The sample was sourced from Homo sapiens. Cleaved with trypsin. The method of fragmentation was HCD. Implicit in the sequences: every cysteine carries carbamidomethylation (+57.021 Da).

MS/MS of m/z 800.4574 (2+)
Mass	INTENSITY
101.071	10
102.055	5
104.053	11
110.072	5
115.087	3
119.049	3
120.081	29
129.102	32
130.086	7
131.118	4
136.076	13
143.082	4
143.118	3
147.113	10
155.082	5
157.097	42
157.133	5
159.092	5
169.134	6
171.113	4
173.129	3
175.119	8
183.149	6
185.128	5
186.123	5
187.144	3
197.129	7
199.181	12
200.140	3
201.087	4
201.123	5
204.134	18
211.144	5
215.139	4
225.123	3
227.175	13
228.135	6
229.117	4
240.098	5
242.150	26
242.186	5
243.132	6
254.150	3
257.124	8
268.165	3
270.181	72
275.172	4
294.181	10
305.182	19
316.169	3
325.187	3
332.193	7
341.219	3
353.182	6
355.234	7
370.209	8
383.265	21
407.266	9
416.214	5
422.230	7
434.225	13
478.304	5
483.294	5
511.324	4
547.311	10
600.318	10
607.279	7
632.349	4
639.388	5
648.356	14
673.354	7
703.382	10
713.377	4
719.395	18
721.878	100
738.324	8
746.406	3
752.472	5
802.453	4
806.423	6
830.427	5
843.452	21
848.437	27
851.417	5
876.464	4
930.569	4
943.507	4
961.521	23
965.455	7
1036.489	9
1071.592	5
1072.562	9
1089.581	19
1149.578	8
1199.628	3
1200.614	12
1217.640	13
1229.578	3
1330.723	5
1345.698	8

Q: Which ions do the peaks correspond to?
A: 270.18 [b2] | 157.10 [b1] | 129.10 [a1] | 848.44 [y8] | 242.15 [internal LQ] | 961.52 [y9] | 383.27 [b3] | 305.18 [y3] | 1089.58 [y10] | 204.13 [y2] | 719.40 [y7] | 648.36 [y6] | 1217.64 [y11] | 434.23 [y4] | 227.18 [internal LL] | 199.18 [internal LL-CO] | 1200.61 [y11-NH3] | 147.11 [y1] | 547.31 [y5] | 101.07 [imm Q] | 600.32 [y11-H2O^2+] | 1072.56 [y10-NH3] | 370.21 [internal LQQ] | 257.12 [internal QQ] | 197.13 [internal TL-H2O] | 355.23 [internal LLQ] | 130.09 [y1-NH3] | 243.13 [internal LE] | 639.39 [b5] | 752.47 [b6] | 102.06 [imm E] | 830.43 [y8-H2O] | 416.21 [y4-H2O] | 1330.72 [y12] | 242.19 [a2] | 483.29 [internal LLQQ] | 186.12 [y2-H2O] | 943.51 [y9-H2O] | 511.32 [b4] | 201.09 [internal EA] | 215.14 [internal TL] | 1199.63 [y11-H2O] | 187.14 [internal TL-CO] | 225.12 [internal LE-H2O]

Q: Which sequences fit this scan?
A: {"[+43.0058]-LLLQQLEATLETGK": 0.99}

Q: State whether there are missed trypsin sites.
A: The peptide contains none.